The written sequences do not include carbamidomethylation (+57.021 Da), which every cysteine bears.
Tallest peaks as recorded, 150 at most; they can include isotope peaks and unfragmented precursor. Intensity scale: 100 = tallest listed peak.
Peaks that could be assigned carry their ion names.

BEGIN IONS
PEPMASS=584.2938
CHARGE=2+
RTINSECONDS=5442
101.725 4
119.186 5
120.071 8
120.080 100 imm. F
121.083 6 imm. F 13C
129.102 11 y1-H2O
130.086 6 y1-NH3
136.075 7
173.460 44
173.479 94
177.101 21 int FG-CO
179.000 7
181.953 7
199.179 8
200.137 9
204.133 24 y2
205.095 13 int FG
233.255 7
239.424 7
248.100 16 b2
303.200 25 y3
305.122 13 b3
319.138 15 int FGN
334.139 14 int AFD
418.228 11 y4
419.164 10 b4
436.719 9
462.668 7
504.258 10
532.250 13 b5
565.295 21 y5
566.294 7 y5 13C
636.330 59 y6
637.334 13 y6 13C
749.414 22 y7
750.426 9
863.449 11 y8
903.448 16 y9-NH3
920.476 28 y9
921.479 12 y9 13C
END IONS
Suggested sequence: [Carbamyl]-GFGNIAFDVGK (probable)
Mods: carbamylation on the N-terminus; Precursor mass error: +0.9 ppm; Explained intensity: 67%; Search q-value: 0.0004; Order taken from the database: G1-F2, G10-K11

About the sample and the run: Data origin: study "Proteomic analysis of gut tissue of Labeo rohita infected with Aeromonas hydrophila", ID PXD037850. Biological source: Labeo rohita. Sample details: material: intestine tissue; treatment: vehicle (PBS injection); time: 48 hours post infection. Enzyme: trypsin. Tandem mass spectra were obtained on Orbitrap Fusion by means of HCD fragmentation.